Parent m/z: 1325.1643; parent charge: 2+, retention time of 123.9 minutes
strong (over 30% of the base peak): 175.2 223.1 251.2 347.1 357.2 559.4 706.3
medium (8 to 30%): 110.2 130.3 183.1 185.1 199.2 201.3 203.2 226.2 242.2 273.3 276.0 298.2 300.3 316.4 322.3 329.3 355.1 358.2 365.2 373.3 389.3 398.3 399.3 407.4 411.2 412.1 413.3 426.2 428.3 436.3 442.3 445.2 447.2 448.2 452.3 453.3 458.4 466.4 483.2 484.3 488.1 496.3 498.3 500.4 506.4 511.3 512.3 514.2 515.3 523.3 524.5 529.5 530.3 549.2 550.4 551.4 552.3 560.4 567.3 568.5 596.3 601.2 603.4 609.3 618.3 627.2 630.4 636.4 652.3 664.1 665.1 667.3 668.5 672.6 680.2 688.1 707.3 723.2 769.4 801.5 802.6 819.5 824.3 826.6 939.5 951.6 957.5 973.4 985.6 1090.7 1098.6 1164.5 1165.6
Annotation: y1 +R = 175.2, y2 +F = 322.3, y3 +N = 436.3, y4 +D = 551.4, y8 = 951.6, b2 +HI = 251.2, b3 +N = 365.2, b4 +T = 466.4, b5 +T = 567.3, b7 +SD = 769.4, b9 +SE = 985.6, b6-H2O = 636.4, a2 = 223.1, a9 = 957.5, b10 or y9 = 1098.6
Possible sequences:
1) HINTTSDSEILLNIFASELDNFR (99%)
PTMs: none
Calculated mass: 2648.3082 Da
Mass error: +2.2 ppm
Cleavages seen: 11 of 22
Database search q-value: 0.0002

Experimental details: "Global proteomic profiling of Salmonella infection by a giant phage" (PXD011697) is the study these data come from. The sample: organism: Salmonella enterica serovar Typhimurium; material: cells; medium: M9CA medium with glucose. Digestion was done with trypsin. Instrument used: Orbitrap Fusion Lumos. Fragment masses are of low resolution, good to about 0.5 m/z.